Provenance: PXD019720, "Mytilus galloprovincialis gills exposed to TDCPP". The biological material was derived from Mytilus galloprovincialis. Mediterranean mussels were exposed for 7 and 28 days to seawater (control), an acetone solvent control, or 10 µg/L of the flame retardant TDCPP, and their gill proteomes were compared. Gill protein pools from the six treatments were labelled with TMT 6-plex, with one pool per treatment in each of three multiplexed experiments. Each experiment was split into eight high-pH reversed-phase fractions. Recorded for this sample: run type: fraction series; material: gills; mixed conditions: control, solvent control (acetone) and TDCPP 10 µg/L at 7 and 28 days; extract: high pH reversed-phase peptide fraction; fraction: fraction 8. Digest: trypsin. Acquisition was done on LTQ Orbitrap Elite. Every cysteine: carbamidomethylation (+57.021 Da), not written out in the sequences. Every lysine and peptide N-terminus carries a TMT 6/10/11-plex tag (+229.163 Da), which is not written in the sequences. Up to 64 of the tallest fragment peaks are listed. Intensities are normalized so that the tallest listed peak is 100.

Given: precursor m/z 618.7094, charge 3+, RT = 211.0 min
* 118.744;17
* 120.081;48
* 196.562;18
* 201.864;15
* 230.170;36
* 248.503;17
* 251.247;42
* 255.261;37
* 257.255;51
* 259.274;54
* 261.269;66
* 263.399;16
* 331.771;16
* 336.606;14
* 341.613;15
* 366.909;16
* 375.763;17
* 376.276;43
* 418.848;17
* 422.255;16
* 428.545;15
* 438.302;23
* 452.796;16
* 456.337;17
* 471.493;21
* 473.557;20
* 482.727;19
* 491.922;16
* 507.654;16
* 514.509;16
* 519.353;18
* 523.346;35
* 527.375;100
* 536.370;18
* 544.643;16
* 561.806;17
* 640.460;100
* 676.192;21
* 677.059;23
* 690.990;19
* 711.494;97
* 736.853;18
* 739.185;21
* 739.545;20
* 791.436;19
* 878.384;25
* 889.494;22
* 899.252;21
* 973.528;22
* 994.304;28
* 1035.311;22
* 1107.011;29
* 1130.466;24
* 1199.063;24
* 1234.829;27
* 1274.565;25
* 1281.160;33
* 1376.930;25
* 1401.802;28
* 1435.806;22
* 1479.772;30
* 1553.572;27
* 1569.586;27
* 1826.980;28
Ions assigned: y1 at 376.276, y2 at 523.346, b2 at 456.337, b3 at 527.375, b4 at 640.460, b5 at 711.494, immonium F at 120.081, intact tag at 230.170
Best candidate: LLAIAVGTDFTFK - confident
PTMs: only the fixed ones | Molecular formula: C83[13C]8H146N16[15N]2O22 | Calculated monoisotopic mass: 1853.1068 Da | Precursor error: -0.2 ppm | Intensity explained: 27% | Measured neutral mass: 1853.106 Da